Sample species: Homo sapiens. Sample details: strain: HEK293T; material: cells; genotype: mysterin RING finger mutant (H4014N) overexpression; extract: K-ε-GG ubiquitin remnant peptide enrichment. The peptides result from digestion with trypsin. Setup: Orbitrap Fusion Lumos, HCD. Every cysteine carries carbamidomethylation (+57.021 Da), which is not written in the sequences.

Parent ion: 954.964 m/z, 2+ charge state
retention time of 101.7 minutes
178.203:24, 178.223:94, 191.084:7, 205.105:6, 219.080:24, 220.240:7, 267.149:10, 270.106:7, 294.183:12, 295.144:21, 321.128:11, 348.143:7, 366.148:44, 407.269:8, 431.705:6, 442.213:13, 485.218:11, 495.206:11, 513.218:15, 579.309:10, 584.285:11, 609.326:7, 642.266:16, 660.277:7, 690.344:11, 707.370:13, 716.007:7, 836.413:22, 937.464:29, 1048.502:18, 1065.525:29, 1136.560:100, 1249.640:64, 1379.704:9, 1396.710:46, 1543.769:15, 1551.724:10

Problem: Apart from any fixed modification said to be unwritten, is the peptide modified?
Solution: The answer is no.

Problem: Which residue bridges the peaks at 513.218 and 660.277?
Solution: Observed 147.059, residue mass 147.068, matched to phenylalanine (F).

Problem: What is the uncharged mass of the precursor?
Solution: The neutral mass is 1907.913 Da, from (m/z − 1.00728) × 2.

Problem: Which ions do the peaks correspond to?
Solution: 294.18 (y2 +FK), 407.27 (y3 +I), 579.31 (y5 +GD), 707.37 (y6 +Q), 836.41 (y7 +E), 937.46 (y8 +T), 1065.53 (y9 +Q), 1136.56 (y10 +A), 1249.64 (y11 +L), 1396.71 (y12 +F), 1543.77 (y13 +F), 219.08 (b2 +SM), 366.15 (b3 +F), 513.22 (b4 +F), 660.28 (b5 +F), 690.34 (y6-17), 1048.50 (y9-17), 1379.70 (y12-17), 348.14 (b3-18), 495.21 (b4-18), 642.27 (b5-18), 191.08 (a2), 267.15 (int(FF-28)), 295.14 (int(FF)), 442.21 (int(FFF))

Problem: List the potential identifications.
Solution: SMFFFLAQTEQGDIFK
Assignment confidence: 0.99